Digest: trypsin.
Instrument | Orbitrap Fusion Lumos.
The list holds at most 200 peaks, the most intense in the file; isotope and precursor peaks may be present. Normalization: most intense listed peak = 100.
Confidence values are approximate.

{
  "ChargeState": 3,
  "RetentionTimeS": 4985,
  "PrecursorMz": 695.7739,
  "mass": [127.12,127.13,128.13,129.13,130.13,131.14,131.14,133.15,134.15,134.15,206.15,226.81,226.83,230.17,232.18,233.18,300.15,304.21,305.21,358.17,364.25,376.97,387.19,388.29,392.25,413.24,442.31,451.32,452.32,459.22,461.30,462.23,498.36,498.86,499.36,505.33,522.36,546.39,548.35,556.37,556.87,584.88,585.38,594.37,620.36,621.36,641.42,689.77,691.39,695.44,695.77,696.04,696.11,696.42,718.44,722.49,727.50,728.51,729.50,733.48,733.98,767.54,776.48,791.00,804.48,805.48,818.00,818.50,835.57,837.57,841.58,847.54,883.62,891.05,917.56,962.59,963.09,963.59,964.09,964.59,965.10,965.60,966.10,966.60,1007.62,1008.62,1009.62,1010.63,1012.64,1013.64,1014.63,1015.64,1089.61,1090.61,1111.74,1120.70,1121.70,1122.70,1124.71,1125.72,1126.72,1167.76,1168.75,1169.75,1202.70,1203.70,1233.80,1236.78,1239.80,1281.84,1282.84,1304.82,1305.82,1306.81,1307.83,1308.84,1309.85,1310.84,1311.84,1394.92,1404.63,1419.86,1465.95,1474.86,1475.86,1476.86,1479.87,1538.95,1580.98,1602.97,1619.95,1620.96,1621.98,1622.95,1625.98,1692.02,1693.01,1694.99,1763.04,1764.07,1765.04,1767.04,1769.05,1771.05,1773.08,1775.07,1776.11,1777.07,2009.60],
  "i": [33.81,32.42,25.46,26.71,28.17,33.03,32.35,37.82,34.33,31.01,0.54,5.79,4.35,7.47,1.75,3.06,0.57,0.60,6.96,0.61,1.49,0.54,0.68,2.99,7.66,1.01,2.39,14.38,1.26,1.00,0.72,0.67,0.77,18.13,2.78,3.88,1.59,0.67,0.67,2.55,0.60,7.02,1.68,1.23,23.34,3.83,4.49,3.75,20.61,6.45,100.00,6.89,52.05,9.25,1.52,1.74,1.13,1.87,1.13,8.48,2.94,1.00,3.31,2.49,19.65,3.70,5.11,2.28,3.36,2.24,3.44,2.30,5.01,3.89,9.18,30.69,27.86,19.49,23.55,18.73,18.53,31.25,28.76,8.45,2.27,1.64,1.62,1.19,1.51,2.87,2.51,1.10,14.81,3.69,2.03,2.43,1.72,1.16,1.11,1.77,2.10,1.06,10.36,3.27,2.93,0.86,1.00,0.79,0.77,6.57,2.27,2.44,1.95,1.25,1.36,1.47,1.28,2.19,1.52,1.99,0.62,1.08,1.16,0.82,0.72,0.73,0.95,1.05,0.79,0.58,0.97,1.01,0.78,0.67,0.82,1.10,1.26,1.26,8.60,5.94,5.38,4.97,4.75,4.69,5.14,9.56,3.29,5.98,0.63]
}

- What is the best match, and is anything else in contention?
  [TMTpro]-SLDAIIGDIK[TMTpro]K[TMTpro] 99%

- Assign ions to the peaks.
  127.12 [tag reporter], 127.13 [tag reporter], 128.13 [tag reporter], 129.13 [tag reporter], 130.13 [tag reporter], 131.14 [tag reporter], 131.14 [tag reporter], 133.15 [tag reporter], 134.15 [tag reporter], 134.15 [tag reporter], 300.15 [int LDA], 305.21 [tag ion], 364.25 [a1], 392.25 [b1], 413.24 [int LDAI], 442.31 [y2^2+], 451.32 [y1], 452.32 [y1 iso1], 498.86 [y3^2+], 499.36 [y3^2+ iso1], 505.33 [b2], 546.39 [int IK[TMTpro]], 556.37 [y4^2+], 556.87 [y4^2+ iso1], 584.88 [y5^2+], 585.38 [y5^2+ iso1], 620.36 [b3], 621.36 [b3 iso1], 641.42 [y6^2+], 689.77 [p-H2O^3+], 691.39 [b4], 695.77 [p^3+], 696.11 [p^3+ iso1], 718.44 [int GDIK[TMTpro]], 733.48 [y8^2+], 733.98 [y8^2+ iso1], 776.48 [a5], 791.00 [y9^2+], 804.48 [b5], 805.48 [b5 iso1], 818.00 [b10^2+], 818.50 [b10^2+ iso1], 847.54 [y10^2+], 883.62 [y2], 917.56 [b6], 1089.61 [b8], 1090.61 [b8 iso1], 1111.74 [y4], 1168.75 [y5], 1169.75 [y5 iso1], 1202.70 [b9], 1203.70 [b9 iso1], 1281.84 [y6], 1282.84 [y6 iso1], 1394.92 [y7], 1465.95 [y8], 1580.98 [y9]

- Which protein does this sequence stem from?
  Cation efflux system protein, AcrB/AcrD/AcrF family protein (Bd2226, Q6ML00), residues 793 to 803.